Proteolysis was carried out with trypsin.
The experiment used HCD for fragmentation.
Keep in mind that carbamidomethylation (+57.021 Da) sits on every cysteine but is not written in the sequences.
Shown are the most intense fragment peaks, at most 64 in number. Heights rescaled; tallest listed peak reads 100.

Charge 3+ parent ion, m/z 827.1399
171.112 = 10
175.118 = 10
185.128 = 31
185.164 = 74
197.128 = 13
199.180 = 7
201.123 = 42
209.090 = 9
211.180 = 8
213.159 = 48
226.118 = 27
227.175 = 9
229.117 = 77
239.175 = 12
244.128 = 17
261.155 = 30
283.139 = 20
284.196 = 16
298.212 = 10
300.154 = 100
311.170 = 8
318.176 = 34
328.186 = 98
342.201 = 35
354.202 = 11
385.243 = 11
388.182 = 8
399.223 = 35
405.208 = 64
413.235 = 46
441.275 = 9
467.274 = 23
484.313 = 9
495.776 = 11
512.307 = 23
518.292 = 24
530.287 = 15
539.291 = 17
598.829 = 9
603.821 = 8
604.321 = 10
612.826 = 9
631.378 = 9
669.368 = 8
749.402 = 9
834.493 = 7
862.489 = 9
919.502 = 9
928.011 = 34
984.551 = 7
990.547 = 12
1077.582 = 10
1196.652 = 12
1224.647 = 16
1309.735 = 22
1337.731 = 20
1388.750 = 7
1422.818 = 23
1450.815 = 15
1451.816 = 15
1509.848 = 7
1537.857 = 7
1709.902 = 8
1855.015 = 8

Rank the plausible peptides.
  VLDLAIPVNRPGQLQSFLLSGNK | 99%

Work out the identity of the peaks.
185.164 -> a2, 213.159 -> b2, 244.128 -> y2-NH3, 261.155 -> y2, 283.139 -> internal PGQ, 298.212 -> internal LAI, 300.154 -> internal DLA, 311.170 -> internal PVN, 318.176 -> y3, 328.186 -> b3, 342.201 -> internal LDL, 388.182 -> y4-NH3, 405.208 -> y4, 413.235 -> internal LDLA, 467.274 -> internal PVNR, 484.313 -> a5, 512.307 -> b5, 518.292 -> y5, 631.378 -> y6, 919.502 -> y17-NH3++, 928.011 -> y17++, 984.551 -> y18++, 1388.750 -> y13, 1855.015 -> y17

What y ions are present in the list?
y2, y3, y4, y5, y6, y13, y17 and y18.

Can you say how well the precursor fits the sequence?
Using the theoretical m/z of 827.1392, one obtains an error of +0.8 ppm.

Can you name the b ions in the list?
b2, b3 and b5.